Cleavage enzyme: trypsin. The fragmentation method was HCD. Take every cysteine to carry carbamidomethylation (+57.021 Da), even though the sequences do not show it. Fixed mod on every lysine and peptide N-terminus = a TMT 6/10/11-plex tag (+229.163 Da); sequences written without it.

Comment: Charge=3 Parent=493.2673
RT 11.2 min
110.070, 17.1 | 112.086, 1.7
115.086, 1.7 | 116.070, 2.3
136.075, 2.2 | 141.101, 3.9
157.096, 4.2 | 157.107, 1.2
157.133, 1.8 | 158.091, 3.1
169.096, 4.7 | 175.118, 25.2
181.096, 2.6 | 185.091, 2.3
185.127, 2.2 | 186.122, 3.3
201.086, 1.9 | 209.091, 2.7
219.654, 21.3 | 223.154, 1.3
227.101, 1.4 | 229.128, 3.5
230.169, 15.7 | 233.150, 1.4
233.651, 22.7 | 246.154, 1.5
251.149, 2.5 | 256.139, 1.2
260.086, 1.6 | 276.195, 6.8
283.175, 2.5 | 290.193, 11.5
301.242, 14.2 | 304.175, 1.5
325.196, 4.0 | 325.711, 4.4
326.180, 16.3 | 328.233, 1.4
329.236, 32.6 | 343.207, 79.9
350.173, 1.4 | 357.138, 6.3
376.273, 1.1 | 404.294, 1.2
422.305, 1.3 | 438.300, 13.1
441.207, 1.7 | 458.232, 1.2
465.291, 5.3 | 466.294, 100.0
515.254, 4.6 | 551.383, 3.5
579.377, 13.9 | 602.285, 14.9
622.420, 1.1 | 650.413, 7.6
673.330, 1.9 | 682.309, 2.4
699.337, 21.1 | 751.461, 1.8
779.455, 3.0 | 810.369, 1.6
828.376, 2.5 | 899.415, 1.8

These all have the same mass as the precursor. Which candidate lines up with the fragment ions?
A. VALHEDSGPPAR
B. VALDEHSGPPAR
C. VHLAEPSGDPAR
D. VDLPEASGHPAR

C, that is, VHLAEPSGDPAR. In terms of matched b and y ions, the counts are 10 for A, 4 for B, 18 for C and 4 for D.

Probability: 0.99
Fragment matches:
110.070: imm H
112.086: imm R-NH3
141.101: PA-CO internal
157.096: PS-CO internal
157.107: y1-H2O
157.133: LA-CO internal
158.091: y1-NH3
169.096: PA internal
175.118: y1
185.091: PS internal
185.127: LA internal
201.086: AE internal
209.091: EP-H2O internal
223.154: HL-CO internal
227.101: EP internal
229.128: y2-NH3
230.169: tag ion
233.651: b2++
246.154: y2
251.149: HL internal
260.086: SGD internal
290.193: b3++
301.242: a1
325.196: y3-H2O
325.711: b4++
326.180: y3-NH3
329.236: b1
343.207: y3
350.173: y7++
357.138: PSGD internal
438.300: a2
441.207: y4-NH3
458.232: y4
466.294: b2
515.254: y5
551.383: a3
579.377: b3
602.285: y6
622.420: a4
650.413: b4
682.309: y7-NH3
699.337: y7
751.461: a5
779.455: b5
810.369: y8-H2O
828.376: y8
899.415: y9